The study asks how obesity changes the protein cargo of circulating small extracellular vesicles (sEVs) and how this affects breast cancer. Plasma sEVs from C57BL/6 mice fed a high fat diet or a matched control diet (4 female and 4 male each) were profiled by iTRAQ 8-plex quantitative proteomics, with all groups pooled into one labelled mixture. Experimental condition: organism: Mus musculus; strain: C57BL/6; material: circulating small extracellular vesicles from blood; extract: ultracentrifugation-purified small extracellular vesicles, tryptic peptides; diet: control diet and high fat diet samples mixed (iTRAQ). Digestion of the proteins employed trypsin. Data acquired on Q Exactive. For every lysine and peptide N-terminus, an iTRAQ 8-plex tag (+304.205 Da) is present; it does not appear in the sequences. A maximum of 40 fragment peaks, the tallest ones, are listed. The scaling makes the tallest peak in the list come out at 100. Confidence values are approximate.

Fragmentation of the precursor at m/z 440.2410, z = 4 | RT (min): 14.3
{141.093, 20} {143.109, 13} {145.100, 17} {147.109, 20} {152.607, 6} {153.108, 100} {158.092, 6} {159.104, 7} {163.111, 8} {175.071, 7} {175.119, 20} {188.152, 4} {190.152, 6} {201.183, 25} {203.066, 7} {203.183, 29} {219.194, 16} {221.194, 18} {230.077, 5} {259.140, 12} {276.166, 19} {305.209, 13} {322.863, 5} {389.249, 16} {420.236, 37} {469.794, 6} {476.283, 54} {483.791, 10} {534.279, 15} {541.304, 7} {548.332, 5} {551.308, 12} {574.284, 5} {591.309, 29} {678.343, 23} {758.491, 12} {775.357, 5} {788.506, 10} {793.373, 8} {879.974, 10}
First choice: NNKDSN(+0.98)SLTR
Confidence in the match: very likely
Mods: deamidation on N6
Calculated monoisotopic mass: 1756.9529 Da
Precursor error: -10.2 ppm
Intensity explained: 31%
Assignments: y1 (175.119), y2 (276.166), y3 (389.249), y4 (476.283), y5 (591.309), y6 (678.343), y7 (793.373), y1-NH3 (158.092), y2-NH3 (259.140), y5-NH3 (574.284), y7-H2O (775.357)